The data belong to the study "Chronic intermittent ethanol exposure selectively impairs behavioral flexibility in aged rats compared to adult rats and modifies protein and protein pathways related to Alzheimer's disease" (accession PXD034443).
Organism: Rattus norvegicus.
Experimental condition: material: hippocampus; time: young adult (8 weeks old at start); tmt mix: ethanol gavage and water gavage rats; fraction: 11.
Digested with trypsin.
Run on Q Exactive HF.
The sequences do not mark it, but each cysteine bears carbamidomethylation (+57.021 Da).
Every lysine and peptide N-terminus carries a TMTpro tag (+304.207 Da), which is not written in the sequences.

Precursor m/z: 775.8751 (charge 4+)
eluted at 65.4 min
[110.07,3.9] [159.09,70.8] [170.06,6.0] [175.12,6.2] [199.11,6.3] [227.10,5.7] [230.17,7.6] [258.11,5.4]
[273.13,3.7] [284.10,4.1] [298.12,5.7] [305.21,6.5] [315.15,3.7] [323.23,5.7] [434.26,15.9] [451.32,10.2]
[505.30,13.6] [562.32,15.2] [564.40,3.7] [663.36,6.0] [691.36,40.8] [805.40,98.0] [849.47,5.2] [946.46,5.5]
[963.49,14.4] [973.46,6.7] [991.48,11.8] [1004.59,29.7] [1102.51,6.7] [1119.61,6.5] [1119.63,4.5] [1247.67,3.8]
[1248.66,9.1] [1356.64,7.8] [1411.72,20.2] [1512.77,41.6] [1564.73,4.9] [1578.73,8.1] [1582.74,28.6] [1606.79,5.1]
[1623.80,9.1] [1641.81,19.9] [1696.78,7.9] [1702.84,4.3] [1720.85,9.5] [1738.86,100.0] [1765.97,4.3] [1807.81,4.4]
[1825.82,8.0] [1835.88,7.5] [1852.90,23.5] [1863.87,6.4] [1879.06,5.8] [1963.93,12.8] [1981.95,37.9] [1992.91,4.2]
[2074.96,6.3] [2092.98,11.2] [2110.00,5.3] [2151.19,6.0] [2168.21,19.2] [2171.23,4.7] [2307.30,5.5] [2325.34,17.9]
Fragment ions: {"159.09": "immonium W", "175.12": "y1", "199.11": "int. PE-28", "227.10": "int. PE", "258.11": "int. QE", "305.21": "cleaved tag", "315.15": "int. WQ", "434.26": "b1", "505.30": "b2", "562.32": "b3", "663.36": "a4", "691.36": "b4", "805.40": "b5", "963.49": "a6", "973.46": "b6-18", "991.48": "b6", "1004.59": "y5", "1102.51": "b7-17", "1119.61": "y6", "1248.66": "y7", "1411.72": "y8", "1512.77": "y9", "1623.80": "y10-18", "1641.81": "y10", "1720.85": "y11-18", "1738.86": "y11", "1835.88": "y12-17", "1852.90": "y12", "1963.93": "y13-18", "1981.95": "y13", "2092.98": "y14-17", "2110.00": "y14"}
Best match: EAGENWQENPETYEDSFYKR (confidence 0.99)
Modifications: only the fixed ones
Elemental formula: C125[13C]14H200N30[15N]4O46
Precursor mass error: +0.2 ppm
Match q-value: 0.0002
From protein: Voltage-dependent calcium channel subunit alpha-2/delta-1 (Cacna2d1, P54290)
Protein's organism: Rattus norvegicus
Neutral mass: 3099.471 Da
Stretches of unproven order: S16-K19